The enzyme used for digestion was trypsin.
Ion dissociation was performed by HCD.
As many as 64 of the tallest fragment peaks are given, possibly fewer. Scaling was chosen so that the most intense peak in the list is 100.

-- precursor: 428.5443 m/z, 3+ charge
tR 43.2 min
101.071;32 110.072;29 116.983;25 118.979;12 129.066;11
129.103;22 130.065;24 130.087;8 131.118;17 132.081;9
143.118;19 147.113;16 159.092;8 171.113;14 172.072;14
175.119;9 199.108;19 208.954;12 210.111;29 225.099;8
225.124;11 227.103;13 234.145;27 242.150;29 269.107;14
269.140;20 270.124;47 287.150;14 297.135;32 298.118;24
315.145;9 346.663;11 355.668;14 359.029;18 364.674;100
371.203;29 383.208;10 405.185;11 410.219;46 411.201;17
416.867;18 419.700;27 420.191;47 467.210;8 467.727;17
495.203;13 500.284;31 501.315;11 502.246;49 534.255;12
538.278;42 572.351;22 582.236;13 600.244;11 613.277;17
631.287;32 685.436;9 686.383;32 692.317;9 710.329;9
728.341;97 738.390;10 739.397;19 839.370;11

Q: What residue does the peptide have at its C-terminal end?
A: Lysine, K.

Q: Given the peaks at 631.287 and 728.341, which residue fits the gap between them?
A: gap=97.054; residue=proline (P); residue mass=97.053

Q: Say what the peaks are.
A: 147.11 = y1 +K; 234.15 = y2 +S; 371.20 = y3 +H; 502.25 = y4 +M; 631.29 = y5 +E; 728.34 = y6 +P; 364.67 = y6 2+; 315.15 = b2 +QW; 129.10 = y1-H2O; 130.09 = y1-NH3; 613.28 = y5-H2O; 710.33 = y6-H2O; 355.67 = y6-H2O 2+; 839.37 = y7-NH3; 419.70 = y7-H2O 2+; 420.19 = y7-NH3 2+; 297.14 = b2-H2O; 298.12 = b2-NH3; 410.22 = b3-H2O; 411.20 = b3-NH3; 538.28 = b4-H2O; 101.07 = a1; 287.15 = a2; 199.11 = int PE-CO; 225.10 = int HS; 227.10 = int PE; 242.15 = int LQ; 269.11 = int MH; 495.20 = int PEMH; 582.24 = int PEMHS; 110.07 = imm. H; 159.09 = imm. W

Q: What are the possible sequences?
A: QWLQPEMHSK
Match confidence: 0.99

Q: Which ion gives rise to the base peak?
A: The peak at m/z 364.674 comes from y6 2+, that is, the last 6 residues (PEMHSK), charge 2+.

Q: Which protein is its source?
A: Zinc finger protein with KRAB and SCAN domains 3 (ZKSCAN3, Q9BRR0), residues 73 to 82; number of other genes with the same peptide: 1.

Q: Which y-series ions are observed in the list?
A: y1, y2, y3, y4, y5 and y6.